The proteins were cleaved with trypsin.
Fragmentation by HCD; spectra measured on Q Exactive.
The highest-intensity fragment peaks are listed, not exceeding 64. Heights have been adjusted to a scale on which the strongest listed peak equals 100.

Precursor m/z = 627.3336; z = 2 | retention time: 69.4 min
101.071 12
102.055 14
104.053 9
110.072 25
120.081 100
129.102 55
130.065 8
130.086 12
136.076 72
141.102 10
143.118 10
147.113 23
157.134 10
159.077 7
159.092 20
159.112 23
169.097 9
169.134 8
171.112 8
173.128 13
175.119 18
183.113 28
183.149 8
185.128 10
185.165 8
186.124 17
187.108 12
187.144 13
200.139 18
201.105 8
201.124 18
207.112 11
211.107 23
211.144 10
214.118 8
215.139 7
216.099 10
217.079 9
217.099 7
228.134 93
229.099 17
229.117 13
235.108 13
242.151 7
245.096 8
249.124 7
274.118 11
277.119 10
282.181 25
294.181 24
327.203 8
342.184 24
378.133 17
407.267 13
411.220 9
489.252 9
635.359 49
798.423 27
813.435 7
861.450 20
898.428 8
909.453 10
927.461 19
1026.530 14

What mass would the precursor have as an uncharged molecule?
The calculation (m/z − 1.00728) × 2 returns 1252.653 Da.

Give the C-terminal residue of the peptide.
Lysine, symbol K.

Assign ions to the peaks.
m/z 147.113: y1 +K
m/z 294.181: y2 +F
m/z 407.267: y3 +L
m/z 635.359: y5 +PM
m/z 798.423: y6 +Y
m/z 927.461: y7 +E
m/z 1026.530: y8 +V
m/z 228.134: b2 +LN
m/z 327.203: b3 +V
m/z 129.102: y1-18
m/z 130.086: y1-17
m/z 909.453: y7-18
m/z 211.107: b2-17
m/z 200.139: a2
m/z 186.124: internal NV-28
m/z 201.105: internal PM-28
m/z 201.124: internal VE-28
m/z 214.118: internal NV
m/z 229.099: internal PM
m/z 229.117: internal VE
m/z 342.184: internal PML
m/z 489.252: internal PMLF
m/z 102.055: imm. E
m/z 104.053: imm. M
m/z 120.081: imm. F
m/z 136.076: imm. Y

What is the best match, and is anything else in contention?
LNVEYPMLFK, 99%

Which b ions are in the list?
b2 and b3.

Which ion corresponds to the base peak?
The peak at m/z 120.081 is the ion imm. F, which here means the immonium ion of phenylalanine.